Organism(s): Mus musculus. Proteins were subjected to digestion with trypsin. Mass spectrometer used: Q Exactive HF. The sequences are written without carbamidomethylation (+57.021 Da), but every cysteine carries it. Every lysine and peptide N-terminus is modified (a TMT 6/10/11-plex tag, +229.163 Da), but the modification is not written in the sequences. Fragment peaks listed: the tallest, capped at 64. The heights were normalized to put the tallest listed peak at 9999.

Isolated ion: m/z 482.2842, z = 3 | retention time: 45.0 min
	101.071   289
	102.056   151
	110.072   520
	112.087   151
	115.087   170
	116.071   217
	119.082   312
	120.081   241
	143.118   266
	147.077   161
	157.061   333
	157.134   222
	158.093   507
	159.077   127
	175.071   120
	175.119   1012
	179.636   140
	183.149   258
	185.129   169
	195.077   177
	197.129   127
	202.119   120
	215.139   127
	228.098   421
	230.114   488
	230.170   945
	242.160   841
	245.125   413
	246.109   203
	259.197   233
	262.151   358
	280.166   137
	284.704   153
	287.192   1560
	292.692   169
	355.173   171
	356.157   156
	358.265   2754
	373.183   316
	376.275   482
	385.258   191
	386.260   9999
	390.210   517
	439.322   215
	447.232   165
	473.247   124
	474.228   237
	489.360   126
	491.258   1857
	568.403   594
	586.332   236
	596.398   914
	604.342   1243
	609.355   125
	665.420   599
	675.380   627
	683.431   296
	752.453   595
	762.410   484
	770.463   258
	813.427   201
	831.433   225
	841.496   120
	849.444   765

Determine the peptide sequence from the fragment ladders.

The precursor, m/z 482.2842 with charge state 3+, has neutral mass 1443.831 Da.

y series, read from the C-terminus, beginning at water plus a proton (19.018):
y1 175.119: +156.101 = R
y2 262.151: +87.032 = S
y3 390.210: +128.059 = Q
y4 491.258: +101.048 = T
y5 604.342: +113.084 = L/I
y6 675.380: +71.038 = A
y7 762.410: +87.030 = S
y8 849.444: +87.034 = S
Difference between MH+ and the last y ion: 595.39 = a stretch of undetermined residues

b ladder, starting at 1.007 for a proton, read from the N-terminus:
b1 287.192: +286.185 = G with the terminal +229.16
b2 386.260: +99.068 = V
b4 596.398: +210.138 = possibly L/I + P (order not shown)
b5 683.431: +87.033 = S
b6 770.463: +87.032 = S
b7 841.496: +71.033 = A

These singly charged ions give only part of the sequence: GV[210.138 Da]SSALTQSR. Read L as L or I.

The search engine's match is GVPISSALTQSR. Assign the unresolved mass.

- PI: calculated 210.137, observed 210.138
Total: 1443.825 Da calculated, 1443.831 Da from the precursor.

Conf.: firm
Assignments: b2 = 386.26, a2 = 358.27, y4 = 491.26, b1 = 287.19, y5 = 604.34, y1 = 175.12, tag ion = 230.17, b4 = 596.40, y8 = 849.44, y6 = 675.38, b5-H2O = 665.42, b6-H2O = 752.45, a4 = 568.40, y3 = 390.21, y1-NH3 = 158.09, int(TQ) = 230.11, y7 = 762.41, int(SSA-H2O) = 228.10, y2-NH3 = 245.13, y2 = 262.15, int(SS-H2O) = 157.06, y3-NH3 = 373.18, b5 = 683.43, Imm-Q = 101.07, b6 = 770.46, y4-NH3 = 474.23, y5-H2O = 586.33, a1 = 259.20, y8-H2O = 831.43, int(AL-CO) = 157.13, int(SSA) = 246.11, int(AL) = 185.13, int(SS-CO) = 147.08, Imm-R-NH3 = 112.09, int(LT) = 215.14, int(VP) = 197.13, int(SA) = 159.08, y4-H2O = 473.25, int(SS) = 175.07, b7 = 841.50, int(TQ-CO) = 202.12